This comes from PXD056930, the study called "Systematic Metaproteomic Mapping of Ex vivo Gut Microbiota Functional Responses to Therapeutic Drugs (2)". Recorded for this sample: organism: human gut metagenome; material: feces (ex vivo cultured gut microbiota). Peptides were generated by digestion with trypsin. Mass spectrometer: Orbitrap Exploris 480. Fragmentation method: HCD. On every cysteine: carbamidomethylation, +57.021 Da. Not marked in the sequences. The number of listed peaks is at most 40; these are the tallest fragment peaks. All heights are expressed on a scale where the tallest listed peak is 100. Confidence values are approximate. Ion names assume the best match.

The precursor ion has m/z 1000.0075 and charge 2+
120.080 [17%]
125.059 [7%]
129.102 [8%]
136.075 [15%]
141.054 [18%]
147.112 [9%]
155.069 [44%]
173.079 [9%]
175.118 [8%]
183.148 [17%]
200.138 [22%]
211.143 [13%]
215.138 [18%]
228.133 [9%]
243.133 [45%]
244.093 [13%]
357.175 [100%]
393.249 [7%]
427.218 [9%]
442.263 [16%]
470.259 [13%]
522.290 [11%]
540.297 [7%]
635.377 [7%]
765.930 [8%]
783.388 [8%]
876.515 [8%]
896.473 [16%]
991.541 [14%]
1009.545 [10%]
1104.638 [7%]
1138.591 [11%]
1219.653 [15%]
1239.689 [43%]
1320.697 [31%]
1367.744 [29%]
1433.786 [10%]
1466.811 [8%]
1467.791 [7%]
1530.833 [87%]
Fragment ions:
175.118	y1
522.290	y9(2+)
1239.689	y11
1367.744	y13
1466.811	y14
Assignment: DVSACVGAPVEVLIDDLAR (confidence 0.90)
Mods: only the fixed ones
Elemental formula: C85H143N23O30S
Calculated monoisotopic mass: 1998.0092 Da
Mass error: -4.4 ppm
Matched intensity: 13%
Bonds covered: 5 of 18
Another precursor seems to contribute: LENLPITDIDQLIEFVK (2+), giving y1 147.112, b2 243.133, b3 357.175, y3 393.249, b4 470.259, y5 635.377, y7 876.515, b8 896.473, y8 991.541, y10 1219.653, y11 1320.697, y12 1433.786, y13 1530.833